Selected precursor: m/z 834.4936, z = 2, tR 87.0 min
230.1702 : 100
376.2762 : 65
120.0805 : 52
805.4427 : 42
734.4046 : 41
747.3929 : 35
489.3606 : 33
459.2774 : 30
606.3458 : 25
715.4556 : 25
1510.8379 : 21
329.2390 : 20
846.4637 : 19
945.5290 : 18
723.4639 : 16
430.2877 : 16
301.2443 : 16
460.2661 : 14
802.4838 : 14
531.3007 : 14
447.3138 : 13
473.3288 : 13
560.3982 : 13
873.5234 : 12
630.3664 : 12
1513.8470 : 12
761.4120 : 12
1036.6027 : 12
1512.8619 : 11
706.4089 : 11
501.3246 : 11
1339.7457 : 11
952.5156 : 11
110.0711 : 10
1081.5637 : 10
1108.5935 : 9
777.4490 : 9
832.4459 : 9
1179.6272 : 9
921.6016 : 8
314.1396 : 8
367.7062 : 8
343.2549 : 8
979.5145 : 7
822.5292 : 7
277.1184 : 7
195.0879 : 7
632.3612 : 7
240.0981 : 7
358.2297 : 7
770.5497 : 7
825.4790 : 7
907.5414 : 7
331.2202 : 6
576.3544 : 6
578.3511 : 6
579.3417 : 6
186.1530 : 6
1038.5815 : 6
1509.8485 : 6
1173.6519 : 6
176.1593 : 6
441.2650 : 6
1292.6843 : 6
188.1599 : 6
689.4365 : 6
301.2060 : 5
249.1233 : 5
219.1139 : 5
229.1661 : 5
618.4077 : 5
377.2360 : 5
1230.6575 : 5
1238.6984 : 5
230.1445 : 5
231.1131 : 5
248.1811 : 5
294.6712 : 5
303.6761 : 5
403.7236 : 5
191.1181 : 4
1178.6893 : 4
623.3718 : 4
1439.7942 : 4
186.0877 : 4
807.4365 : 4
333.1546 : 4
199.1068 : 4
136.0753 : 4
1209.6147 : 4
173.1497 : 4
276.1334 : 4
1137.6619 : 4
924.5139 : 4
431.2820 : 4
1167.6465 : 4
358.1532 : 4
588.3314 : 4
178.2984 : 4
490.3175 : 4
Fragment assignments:
136.0753: imm Y
230.1702: whole tag
301.2443: a1
329.2390: b1
376.2762: y1
430.2877: b2
473.3288: a3
489.3606: y2
501.3246: b3
560.3982: y3
632.3612: b4
723.4639: y4
747.3929: b5
822.5292: y5
846.4637: b6
921.6016: y6
945.5290: b7
1108.5935: b8
1179.6272: b9
1238.6984: y9
1339.7457: y10
Interpretation: [TMT6plex]-VTAMDVVYALK[TMT6plex]
Reliability: 99%
Other candidates: none
Modifications: a TMT 6/10/11-plex tag on the N-terminus and a TMT 6/10/11-plex tag on K11 | Monoisotopic mass: 1666.9734 Da | Mass error: -0.4 ppm | Matched intensity: 38% | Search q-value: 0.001 | Observed mass: 1666.973 Da | Specificity: one end was not made by the enzyme | Residues whose order the peaks leave open: none

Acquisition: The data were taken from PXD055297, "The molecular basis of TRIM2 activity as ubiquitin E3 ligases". Species listed for the study: Homo sapiens and Mus musculus. Sample details: method: TMT isobaric labelling, high pH reversed-phase fractionation, nanoLC-MS/MS DDA; fraction: fraction 7. The peptides result from digestion with trypsin. Dissociation method: HCD.